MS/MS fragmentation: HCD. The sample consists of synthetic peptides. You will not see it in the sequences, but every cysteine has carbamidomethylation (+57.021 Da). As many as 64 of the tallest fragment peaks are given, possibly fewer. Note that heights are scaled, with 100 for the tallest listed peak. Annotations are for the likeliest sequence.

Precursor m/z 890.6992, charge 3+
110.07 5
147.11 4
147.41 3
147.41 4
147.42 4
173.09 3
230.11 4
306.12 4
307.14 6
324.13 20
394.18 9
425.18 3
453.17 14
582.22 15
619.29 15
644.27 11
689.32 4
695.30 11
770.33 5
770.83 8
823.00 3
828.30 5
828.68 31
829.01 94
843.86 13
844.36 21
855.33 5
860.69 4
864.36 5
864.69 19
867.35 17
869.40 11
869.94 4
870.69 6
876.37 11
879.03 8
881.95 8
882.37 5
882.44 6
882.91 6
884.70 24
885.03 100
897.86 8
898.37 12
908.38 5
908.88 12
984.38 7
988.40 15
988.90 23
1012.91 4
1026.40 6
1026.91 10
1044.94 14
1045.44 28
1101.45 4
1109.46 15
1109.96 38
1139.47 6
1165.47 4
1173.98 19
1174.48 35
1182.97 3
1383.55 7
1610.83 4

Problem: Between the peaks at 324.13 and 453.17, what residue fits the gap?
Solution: That is a gap of 129.04, so it matches glutamate (E) (residue mass 129.04).

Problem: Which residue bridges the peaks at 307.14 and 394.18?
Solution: Between the peaks lies a gap of 87.04, matching serine (S), for which the residue mass is 87.03.

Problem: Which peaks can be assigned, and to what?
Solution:
precursor-NH3 3+	885.03
y18 2+ isotope	1109.96
y19 2+ isotope	1174.48
y20 3+	828.68
y17 2+ isotope	1045.44
precursor-H2O 3+	884.70
y16 2+ isotope	988.90
y14 2+ isotope	844.36
b3	324.13
y19 2+	1173.98
y6	619.29
y16 2+	988.40
y18 2+	1109.46
b5	582.22
b4	453.17
y17 2+	1044.94
y14 2+	843.86
b14 2+ isotope	898.37
y8	876.37
b10 2+	644.27
b6	695.30
b16 2+ isotope	1026.91
y3	394.18
y13 2+ isotope	770.83
b14 2+	897.86
b8	984.38
y12	1383.55
y2	307.14
b16 2+	1026.40
b7	855.33
y13 2+	770.33
y15 2+	908.38
H immonium	110.07
b3-H2O	306.12
y1	147.11
y19-NH3 2+	1165.47
a4	425.18

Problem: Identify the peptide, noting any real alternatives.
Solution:
1) ADHEELCEFRPYSCPCPGASCK, probability 99%